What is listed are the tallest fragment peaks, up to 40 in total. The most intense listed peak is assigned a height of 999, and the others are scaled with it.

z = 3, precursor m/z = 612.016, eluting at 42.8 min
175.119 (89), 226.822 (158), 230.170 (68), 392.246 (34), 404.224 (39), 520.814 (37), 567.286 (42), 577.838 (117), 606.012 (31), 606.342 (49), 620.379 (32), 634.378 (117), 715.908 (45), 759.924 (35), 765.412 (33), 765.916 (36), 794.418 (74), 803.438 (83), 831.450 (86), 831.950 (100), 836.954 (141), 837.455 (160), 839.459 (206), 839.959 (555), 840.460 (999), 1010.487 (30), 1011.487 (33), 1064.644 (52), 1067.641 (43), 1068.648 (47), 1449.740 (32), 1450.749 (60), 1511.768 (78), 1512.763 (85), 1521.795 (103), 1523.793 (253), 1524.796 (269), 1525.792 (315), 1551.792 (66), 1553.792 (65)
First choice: [+304.2071]-SK[+304.2071]SENLYSAAR (confidence 0.90)
PTMs: a TMTpro tag on the N-terminus and a TMTpro tag on K2 | Molecular formula: C67[13C]14H134N18[15N]4O25 | Theoretical neutral mass: 1833.0242 Da | Precursor neutral mass: 1833.026 Da | Order not fixed by the main ion series: S3-E4, S8-A10
Ions assigned:
  175.12 y1
  404.22 y4
  567.29 y5
  794.42 y7
  1010.49 y9
  392.25 b1
  520.81 b4^2
  577.84 b5^2
  634.38 b6^2
  715.91 b7^2
  606.01 prec-H2O^3
  606.34 prec-NH3^3
  1011.49 y9 iso1

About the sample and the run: The proteins were cleaved with trypsin. The instrument was Orbitrap Fusion Lumos.